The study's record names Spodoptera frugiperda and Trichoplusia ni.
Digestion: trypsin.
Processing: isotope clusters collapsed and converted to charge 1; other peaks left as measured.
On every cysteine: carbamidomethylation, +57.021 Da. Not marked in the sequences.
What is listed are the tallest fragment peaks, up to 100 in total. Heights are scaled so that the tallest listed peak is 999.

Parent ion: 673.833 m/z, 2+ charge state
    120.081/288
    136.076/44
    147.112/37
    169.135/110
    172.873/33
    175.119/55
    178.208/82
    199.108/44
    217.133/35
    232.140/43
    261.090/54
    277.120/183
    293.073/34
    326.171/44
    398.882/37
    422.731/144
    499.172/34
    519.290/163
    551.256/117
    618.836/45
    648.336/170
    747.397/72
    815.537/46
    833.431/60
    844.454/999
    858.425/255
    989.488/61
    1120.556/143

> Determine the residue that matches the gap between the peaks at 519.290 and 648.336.
The distance between the peaks is 129.046, which fits the residue mass of glutamate (E), 129.043.

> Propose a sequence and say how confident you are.
1) EPFEPVEGISSR: near certain

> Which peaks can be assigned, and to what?
844.454: y8+ | 120.081: imm. F | 277.120: int(FE) | 648.336: y6+ | 519.290: y5+ | 422.731: y8++ | 1120.556: y10+ | 747.397: y7+ | 175.119: y1+ | 199.108: a2+ | 326.171: int(EPV)

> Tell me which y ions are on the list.
y1, y5, y6, y7, y8 and y10.

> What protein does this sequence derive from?
Protein bark beetle isoform X1 (LOC113497470, A0A7E5VX16, Trichoplusia ni), residues 794 to 805.

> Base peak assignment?
The peak at m/z 844.454 is assigned to y8+, which represents the last 8 residues (PVEGISSR), charge 1+.